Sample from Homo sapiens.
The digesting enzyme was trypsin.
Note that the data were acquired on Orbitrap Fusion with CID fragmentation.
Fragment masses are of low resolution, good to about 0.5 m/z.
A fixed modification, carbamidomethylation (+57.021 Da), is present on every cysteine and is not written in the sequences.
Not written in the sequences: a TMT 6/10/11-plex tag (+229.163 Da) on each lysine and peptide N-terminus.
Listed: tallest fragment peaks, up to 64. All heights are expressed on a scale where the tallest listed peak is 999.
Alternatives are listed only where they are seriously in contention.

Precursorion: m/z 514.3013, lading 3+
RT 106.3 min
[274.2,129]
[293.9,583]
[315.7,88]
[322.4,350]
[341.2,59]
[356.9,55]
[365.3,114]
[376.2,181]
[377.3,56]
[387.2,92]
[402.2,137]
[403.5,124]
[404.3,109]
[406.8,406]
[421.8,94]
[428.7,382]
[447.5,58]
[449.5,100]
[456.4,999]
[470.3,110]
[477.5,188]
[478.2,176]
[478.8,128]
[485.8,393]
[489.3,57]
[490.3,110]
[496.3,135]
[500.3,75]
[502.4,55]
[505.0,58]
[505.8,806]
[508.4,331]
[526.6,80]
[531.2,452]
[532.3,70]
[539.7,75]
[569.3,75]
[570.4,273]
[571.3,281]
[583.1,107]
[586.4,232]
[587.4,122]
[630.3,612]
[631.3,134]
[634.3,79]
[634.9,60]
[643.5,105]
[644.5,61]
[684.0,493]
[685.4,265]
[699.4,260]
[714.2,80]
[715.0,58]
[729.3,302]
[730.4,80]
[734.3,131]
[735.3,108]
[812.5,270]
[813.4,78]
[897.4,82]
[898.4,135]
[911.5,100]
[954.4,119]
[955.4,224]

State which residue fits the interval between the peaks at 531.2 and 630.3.
Between the peaks lies a gap of 99.1, matching valine (V), for which the residue mass is 99.1.

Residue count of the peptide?
A total of 12 residues.

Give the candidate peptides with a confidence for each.
DGPSLLVVEQVR
Conf.: secure

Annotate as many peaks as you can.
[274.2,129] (y2)
[293.9,583] (none)
[315.7,88] (y5++)
[322.4,350] (none)
[341.2,59] (none)
[356.9,55] (none)
[365.3,114] (y6++)
[376.2,181] (none)
[377.3,56] (none)
[387.2,92] (none)
[402.2,137] (y3 or b2)
[403.5,124] (none)
[404.3,109] (none)
[406.8,406] (b6++)
[421.8,94] (y7++)
[428.7,382] (none)
[447.5,58] (none)
[449.5,100] (none)
[456.4,999] (b7++)
[470.3,110] (none)
[477.5,188] (none)
[478.2,176] (y8++)
[478.8,128] (none)
[485.8,393] (none)
[489.3,57] (none)
[490.3,110] (none)
[496.3,135] (none)
[500.3,75] (none)
[502.4,55] (none)
[505.0,58] (none)
[505.8,806] (b8++)
[508.4,331] (precursor-H2O+++)
[526.6,80] (none)
[531.2,452] (y4)
[532.3,70] (y4 isotope)
[539.7,75] (none)
[569.3,75] (none)
[570.4,273] (b9++ or y10++)
[571.3,281] (none)
[583.1,107] (none)
[586.4,232] (b4)
[587.4,122] (none)
[630.3,612] (y5)
[631.3,134] (y5 isotope)
[634.3,79] (b10++)
[634.9,60] (none)
[643.5,105] (none)
[644.5,61] (none)
[684.0,493] (b11++)
[685.4,265] (none)
[699.4,260] (b5)
[714.2,80] (none)
[715.0,58] (none)
[729.3,302] (y6)
[730.4,80] (y6 isotope)
[734.3,131] (none)
[735.3,108] (none)
[812.5,270] (b6)
[813.4,78] (b6 isotope)
[897.4,82] (none)
[898.4,135] (none)
[911.5,100] (b7)
[954.4,119] (none)
[955.4,224] (none)

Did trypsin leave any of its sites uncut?
No, none.

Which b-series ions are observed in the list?
b4, b5, b6, b7, b8, b10 and b11.

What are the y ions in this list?
y2, y4, y5, y6, y7 and y8.

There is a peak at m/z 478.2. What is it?
m/z 478.2 corresponds to y8++, i.e. the last 8 residues (LLVVEQVR), charge 2+.